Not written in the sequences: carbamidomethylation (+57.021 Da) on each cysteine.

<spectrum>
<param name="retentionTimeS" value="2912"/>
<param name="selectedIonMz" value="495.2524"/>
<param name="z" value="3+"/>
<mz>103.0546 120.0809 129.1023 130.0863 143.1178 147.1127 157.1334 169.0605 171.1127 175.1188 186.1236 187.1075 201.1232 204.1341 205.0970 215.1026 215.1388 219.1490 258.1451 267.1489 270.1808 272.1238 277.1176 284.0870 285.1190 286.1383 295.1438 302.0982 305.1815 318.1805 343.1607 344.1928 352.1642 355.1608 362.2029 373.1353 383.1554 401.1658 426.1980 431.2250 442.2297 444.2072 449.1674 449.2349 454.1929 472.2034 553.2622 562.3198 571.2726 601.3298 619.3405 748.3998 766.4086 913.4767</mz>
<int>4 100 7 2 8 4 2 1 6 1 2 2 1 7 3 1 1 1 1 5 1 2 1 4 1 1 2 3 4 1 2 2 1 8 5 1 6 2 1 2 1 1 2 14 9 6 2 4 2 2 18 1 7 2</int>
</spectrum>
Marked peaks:
ion	m/z
y1 +K	147.1127
y2 +G	204.1341
y3 +T	305.1815
y4 +G	362.2029
y5 +S	449.2349
y6 +L	562.3198
y7 +G	619.3405
y8 +F	766.4086
y9 +F	913.4767
b3 +EGD	302.0982
b4 +V	401.1658
b5 +A	472.2034
b6 +V	571.2726
y1-H2O	129.1023
y1-NH3	130.0863
y2-H2O	186.1236
y2-NH3	187.1075
y4-H2O	344.1928
y5-H2O	431.2250
y7-H2O	601.3298
y8-H2O	748.3998
b2-H2O	169.0605
b3-H2O	284.0870
b4-H2O	383.1554
b5-H2O	454.1929
b6-H2O	553.2622
a5	444.2072
int. VA-CO	143.1178
int. VA	171.1127
int. LS	201.1232
int. FG	205.0970
int. DV	215.1026
int. GLS	258.1451
int. FF-CO	267.1489
int. VAV	270.1808
int. GDV	272.1238
int. DVA	286.1383
int. FF	295.1438
int. AVF	318.1805
int. GDVA	343.1607
int. FFG	352.1642
imm(F)	120.0809
Putative peptide: EGDVAVFFGLSGTGK (high, 99%)
Formula: C67H102N16O22
Theoretical neutral mass: 1482.7355 Da
Explained intensity: 91%
Backbone bonds with an ion: 12 of 14
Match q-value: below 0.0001
Protein's organism: Aliivibrio salmonicida

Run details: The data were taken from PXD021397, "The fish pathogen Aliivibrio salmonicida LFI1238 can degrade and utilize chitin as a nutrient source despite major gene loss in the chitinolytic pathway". This sample is of Aliivibrio salmonicida LFI1238 origin. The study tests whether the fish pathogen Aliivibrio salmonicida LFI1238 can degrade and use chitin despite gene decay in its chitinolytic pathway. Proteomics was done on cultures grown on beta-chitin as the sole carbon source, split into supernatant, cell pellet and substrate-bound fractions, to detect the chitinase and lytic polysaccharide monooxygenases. Experimental condition: strain: LFI1238; medium: minimal medium with 1% beta-chitin as sole carbon source; time: mid-exponential phase. Enzymatic digestion was performed using trypsin. The instrument was Q Exactive, and the fragmentation method was HCD.